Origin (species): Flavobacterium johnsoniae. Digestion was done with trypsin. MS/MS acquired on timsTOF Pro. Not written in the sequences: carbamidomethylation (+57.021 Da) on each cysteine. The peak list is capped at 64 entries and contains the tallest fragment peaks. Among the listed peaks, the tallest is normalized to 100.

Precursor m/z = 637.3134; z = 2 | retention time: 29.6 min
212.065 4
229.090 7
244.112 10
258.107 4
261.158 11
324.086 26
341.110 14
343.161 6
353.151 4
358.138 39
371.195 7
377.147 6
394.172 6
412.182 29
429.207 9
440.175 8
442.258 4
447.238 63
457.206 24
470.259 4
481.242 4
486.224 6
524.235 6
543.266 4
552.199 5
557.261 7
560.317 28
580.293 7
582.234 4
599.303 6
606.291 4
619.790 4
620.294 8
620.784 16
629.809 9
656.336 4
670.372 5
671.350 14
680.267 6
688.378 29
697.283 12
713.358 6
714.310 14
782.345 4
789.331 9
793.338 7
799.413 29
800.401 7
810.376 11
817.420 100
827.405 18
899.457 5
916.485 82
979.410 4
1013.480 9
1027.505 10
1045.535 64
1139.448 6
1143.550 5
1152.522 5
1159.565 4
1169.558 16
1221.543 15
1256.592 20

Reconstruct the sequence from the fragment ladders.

The neutral mass of the precursor (m/z 637.3134, 2+) is 1272.612 Da.

Reading the y ions from the C-terminus, with water plus a proton (19.018) as the start:
y2 261.158: +242.140 = a gap (could be E + L/I, or K + N, in either order)
y3 447.238: +186.080 = W
y4 560.317: +113.079 = L/I
y5 688.378: +128.061 = Q
y6 817.420: +129.042 = E
y7 916.485: +99.065 = V
y8 1045.535: +129.050 = E
y9 1159.565: +114.030 = N
Whole peptide (MH+) minus the last y ion: 114.05 = N

b series, read from the N-terminus, starting from a proton (1.007):
b2 229.090: +228.083 = a gap (could be M + P, or N + N, in either order)
b3 358.138: +129.048 = E
b4 457.206: +99.068 = V
b6 714.310: +257.104 = a gap (could be A + W, or E + Q, in either order)
b7 827.405: +113.095 = L/I
b8 1013.480: +186.075 = W
From: last b ion; to: whole peptide (MH+ - H2O); difference: 242.13 = a gap (could be E + L/I, or K + N, in either order)

Result: NNEVEQLW[gap 242.140], incomplete where a mass is shown. L = Leu or Ile.

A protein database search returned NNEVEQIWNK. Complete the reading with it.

Gap 242.140 -> NK (242.138)
Its calculated mass is 1272.610 Da, and the precursor gives 1272.612.

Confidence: confident, 99%
Matched peaks:
- 212.065: b2-NH3
- 229.090: b2
- 258.107: int. EQ
- 261.158: y2
- 341.110: b3-NH3
- 343.161: int. NEV
- 358.138: b3
- 371.195: int. EQI
- 440.175: b4-NH3
- 447.238: y3
- 457.206: b4
- 470.259: int. VEQI
- 486.224: int. EVEQ
- 560.317: y4
- 580.293: y9^2+
- 671.350: y5-NH3
- 688.378: y5
- 697.283: b6-NH3
- 714.310: b6
- 799.413: y6-H2O
- 800.401: y6-NH3
- 810.376: b7-NH3
- 817.420: y6
- 827.405: b7
- 899.457: y7-NH3
- 916.485: y7
- 1013.480: b8
- 1027.505: y8-H2O
- 1045.535: y8
- 1159.565: y9